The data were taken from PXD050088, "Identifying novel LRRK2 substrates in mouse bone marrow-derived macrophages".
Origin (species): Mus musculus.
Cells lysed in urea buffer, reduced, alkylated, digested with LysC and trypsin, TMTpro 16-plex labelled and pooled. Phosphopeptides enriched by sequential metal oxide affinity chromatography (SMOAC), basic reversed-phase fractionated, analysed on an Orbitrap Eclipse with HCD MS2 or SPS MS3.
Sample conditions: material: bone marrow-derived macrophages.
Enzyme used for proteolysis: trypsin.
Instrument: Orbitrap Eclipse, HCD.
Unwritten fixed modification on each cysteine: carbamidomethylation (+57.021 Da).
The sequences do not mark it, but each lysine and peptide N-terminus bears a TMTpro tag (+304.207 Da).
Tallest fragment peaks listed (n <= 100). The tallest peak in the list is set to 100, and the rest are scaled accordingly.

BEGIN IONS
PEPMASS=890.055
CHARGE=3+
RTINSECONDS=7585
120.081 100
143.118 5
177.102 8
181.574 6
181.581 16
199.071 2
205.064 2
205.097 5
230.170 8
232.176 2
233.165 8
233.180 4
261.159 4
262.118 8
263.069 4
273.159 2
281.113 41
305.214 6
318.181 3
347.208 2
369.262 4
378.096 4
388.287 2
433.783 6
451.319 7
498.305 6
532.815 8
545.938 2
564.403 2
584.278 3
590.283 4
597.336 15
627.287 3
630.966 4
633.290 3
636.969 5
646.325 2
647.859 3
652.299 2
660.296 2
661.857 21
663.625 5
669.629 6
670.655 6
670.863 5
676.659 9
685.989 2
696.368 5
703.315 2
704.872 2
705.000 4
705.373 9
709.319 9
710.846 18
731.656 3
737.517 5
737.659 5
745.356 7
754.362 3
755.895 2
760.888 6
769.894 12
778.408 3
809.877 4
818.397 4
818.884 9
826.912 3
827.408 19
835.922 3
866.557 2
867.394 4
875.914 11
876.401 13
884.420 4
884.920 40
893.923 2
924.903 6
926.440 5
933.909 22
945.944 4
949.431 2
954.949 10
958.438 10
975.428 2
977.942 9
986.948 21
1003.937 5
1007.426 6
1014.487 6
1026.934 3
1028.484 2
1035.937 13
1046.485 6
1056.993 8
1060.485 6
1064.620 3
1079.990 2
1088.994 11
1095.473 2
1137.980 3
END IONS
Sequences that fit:
- KEES[Phospho]EESEDDM[Oxidation]GFGLFD [confident]
PTMs: phosphorylation on S4 and oxidation on M11
Molecular formula: C98[13C]14H169N20[15N]4O46PS
Theoretical neutral mass: 2667.1432 Da
Matched intensity: 66%
Backbone bonds with an ion: 13 of 16
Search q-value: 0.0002
Source protein: Large ribosomal subunit protein P1 (Rplp1, P47955)
Location: 98-114
What each peak is: {"immonium F": 120.08, "y2": 281.11, "b10-H3PO4²⁺": 884.92, "b10²⁺": 933.91, "b12-H3PO4²⁺": 986.95, "b6-H3PO4²⁺": 661.86, "b9-H3PO4²⁺": 827.41, "b6²⁺": 710.85, "b5-H3PO4²⁺": 597.34, "b9²⁺": 876.40, "b12²⁺": 1035.94, "b8-H3PO4²⁺": 769.89, "b14-H3PO4²⁺": 1088.99, "b11-H3PO4²⁺": 958.44, "b8²⁺": 818.88, "b7-H3PO4²⁺": 705.37, "int. GF-CO": 177.10, "int. GFG": 262.12, "b4-H3PO4²⁺": 532.82, "int. LF-CO": 233.17, "b7-H2O²⁺": 745.36, "b3²⁺": 498.31, "b11²⁺": 1007.43, "b10-H2O²⁺": 924.90, "b2²⁺": 433.78, "b13-H3PO4²⁺": 1060.49, "tag ion": 305.21, "int. GF": 205.10, "b1": 737.52, "b8-H2O²⁺": 809.88, "int. LF": 261.16, "int. DM[Oxidation]": 263.07, "int. DDM[Oxidation]": 378.10, "b9-H2O²⁺": 867.39, "b1²⁺": 369.26, "b12-H2O²⁺": 1026.93, "int. FGL": 318.18, "b7²⁺": 754.36, "b14²⁺": 1137.98, "b4-H3PO4": 1064.62, "int. M[Oxidation]G": 205.06, "b2": 866.56, "b5²⁺": 646.33}